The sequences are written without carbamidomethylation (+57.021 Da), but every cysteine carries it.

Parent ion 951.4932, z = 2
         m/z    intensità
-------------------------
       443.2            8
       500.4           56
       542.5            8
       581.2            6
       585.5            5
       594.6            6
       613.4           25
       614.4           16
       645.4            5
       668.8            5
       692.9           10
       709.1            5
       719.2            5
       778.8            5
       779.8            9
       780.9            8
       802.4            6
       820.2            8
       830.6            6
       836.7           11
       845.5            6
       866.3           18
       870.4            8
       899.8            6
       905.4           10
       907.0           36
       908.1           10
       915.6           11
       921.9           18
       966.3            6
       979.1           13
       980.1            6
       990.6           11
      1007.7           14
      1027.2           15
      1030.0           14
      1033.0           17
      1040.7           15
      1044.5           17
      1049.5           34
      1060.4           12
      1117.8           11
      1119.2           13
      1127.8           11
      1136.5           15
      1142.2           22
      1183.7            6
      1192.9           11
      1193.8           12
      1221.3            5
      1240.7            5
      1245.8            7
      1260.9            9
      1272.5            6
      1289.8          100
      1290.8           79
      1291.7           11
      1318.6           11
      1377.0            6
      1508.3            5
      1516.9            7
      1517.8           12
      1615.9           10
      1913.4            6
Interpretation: [Delta:H(2)C(2)]-IFVGGLPYYFTESQVR
Estimated probability: 0.90
Also possible: none
Theoretical neutral mass: 1900.9723 Da
Mass error: -0.3 ppm
Explained intensity: 40%
Observed mass: 1900.972 Da
Order taken from the database: I1-F2, T11-R16
Peak assignments: [(1289.8, "y10"), (1290.8, "y10 13C"), (500.4, "b5"), (613.4, "b6"), (866.3, "y7"), (1192.9, "y9"), (692.9, "y11-H2O(2+)"), (1615.9, "y14"), (443.2, "b4"), (1516.9, "y13"), (1272.5, "y10-NH3"), (845.5, "a8"), (1183.7, "b10"), (719.2, "y6"), (645.4, "y10(2+)"), (585.5, "a6")]

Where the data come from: In terms of species, the sample is from Arabidopsis thaliana. Proteins were proteolysed with trypsin. Instrument for these spectra: LTQ Orbitrap Velos. Fragment tolerance: 0.5 m/z.